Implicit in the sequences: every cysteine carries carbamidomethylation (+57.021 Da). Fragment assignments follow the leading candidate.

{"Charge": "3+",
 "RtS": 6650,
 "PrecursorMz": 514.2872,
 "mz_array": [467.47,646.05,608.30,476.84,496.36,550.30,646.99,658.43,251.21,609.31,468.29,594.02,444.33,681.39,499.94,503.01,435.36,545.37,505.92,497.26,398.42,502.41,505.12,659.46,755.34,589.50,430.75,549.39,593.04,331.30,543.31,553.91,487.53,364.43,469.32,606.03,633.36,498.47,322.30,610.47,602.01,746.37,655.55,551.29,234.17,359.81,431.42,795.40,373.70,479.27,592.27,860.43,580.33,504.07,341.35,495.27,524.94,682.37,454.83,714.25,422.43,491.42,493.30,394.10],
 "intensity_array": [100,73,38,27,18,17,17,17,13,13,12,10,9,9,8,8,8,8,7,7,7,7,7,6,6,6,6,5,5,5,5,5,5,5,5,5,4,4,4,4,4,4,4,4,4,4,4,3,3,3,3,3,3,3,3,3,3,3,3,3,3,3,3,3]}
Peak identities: y3 = 331.30; y4 = 444.33; y5 = 543.31; y6 = 658.43; y8(2+) = 467.47; y11(2+) = 646.05; y12(3+) = 476.84; b2 = 251.21; b4 = 493.30; b5 = 608.30; b6 = 755.34; b8(2+) = 499.94; b5 M+1 = 609.31; y6 M+1 = 659.46
Best candidate: IHLEDFKDVLGVR 99%
Monoisotopic mass: 1539.8409 Da
Mass error: -0.7 ppm
Bonds covered: 9 of 12
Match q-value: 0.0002

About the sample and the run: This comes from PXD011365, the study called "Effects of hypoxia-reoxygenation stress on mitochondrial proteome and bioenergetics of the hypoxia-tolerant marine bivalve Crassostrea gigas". Sampled organism(s): Magallana gigas. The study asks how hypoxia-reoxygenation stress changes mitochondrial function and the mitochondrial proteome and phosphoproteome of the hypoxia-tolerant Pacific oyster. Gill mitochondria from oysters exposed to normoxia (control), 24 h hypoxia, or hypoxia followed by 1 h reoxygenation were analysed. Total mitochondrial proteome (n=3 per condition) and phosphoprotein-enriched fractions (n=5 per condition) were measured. Conditions of this sample: material: gill mitochondria; extract: phosphoprotein-enriched mitochondrial proteins. The protease here was trypsin. Fragmentation method: CID. Fragment m/z values are accurate only to about 0.5.